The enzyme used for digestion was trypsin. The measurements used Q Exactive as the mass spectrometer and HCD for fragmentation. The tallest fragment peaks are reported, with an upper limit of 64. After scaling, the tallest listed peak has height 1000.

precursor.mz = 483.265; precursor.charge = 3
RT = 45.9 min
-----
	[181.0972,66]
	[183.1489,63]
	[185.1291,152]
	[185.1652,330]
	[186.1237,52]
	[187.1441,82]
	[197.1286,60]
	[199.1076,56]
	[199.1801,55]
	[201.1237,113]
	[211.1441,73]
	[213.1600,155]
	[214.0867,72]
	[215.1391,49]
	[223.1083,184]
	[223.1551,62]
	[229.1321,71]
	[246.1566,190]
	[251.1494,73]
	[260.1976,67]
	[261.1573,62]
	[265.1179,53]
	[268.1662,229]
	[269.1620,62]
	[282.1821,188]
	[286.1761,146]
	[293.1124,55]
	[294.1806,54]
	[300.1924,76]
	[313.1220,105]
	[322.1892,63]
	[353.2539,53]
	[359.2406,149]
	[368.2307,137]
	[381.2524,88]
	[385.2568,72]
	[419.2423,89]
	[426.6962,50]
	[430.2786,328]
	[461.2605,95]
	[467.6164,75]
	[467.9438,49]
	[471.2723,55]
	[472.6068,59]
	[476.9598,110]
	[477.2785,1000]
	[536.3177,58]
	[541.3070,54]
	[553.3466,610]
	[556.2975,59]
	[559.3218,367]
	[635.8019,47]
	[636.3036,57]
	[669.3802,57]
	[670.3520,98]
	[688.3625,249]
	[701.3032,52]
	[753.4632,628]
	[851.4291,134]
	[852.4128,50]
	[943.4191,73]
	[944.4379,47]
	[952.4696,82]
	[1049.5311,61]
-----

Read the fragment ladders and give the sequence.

The precursor is at m/z 483.265, its charge is 3+, and its neutral mass is 1446.773 Da.

Stepping through the y ions from the C-terminus, beginning from water plus a proton (19.018):
y2 246.1566: +227.1388 = tentatively A + R, or L/I + N, or Q + V, order unknown
y3 359.2406: +113.0840 = L/I
y4 430.2786: +71.0380 = A
y5 559.3218: +129.0432 = E
y6 688.3625: +129.0407 = E
y7 851.4291: +163.0666 = Y
y8 952.4696: +101.0405 = T
y9 1049.5311: +97.0615 = P
From the last y ion to the intact peptide (MH+): 398.25 = a stretch that the mass alone does not identify

b ions read from the N-terminal end; the starting point is a proton (1.007):
b2 185.1291: +184.1218 = tentatively A + L/I, order unknown
b3 286.1761: +101.0470 = T

Given the precursor mass, the b ion at 286.1761 and the y ion at 1049.5311 break bonds that are 113.08 apart: L/I

These steps get as far as [184.1218 Da]TLPTYEEAL[227.1388 Da], leaving the gaps open. Any L could be I.

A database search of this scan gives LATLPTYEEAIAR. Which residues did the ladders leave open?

184.1218 Da is LA, whose residues add up to 184.121.
227.1388 Da is AR, whose residues add up to 227.138.
The peptide's calculated mass is 1446.772 Da.

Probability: 99%
Identified fragments: 559.3218 (y5) | 430.2786 (y4) | 688.3625 (y6) | 268.1662 (b3-H2O) | 246.1566 (y2) | 185.1291 (b2) | 359.2406 (y3) | 286.1761 (b3) | 851.4291 (y7) | 670.3520 (y6-H2O) | 381.2524 (b4-H2O) | 952.4696 (y8) | 229.1321 (y2-NH3) | 1049.5311 (y9) | 541.3070 (y5-H2O)
Another precursor seems to contribute: VISLPAPLR (2+, m/z 483.31): 213.1600 (b2) | 300.1924 (b3) | 385.2568 (y3) | 553.3466 (y5) | 753.4632 (y7)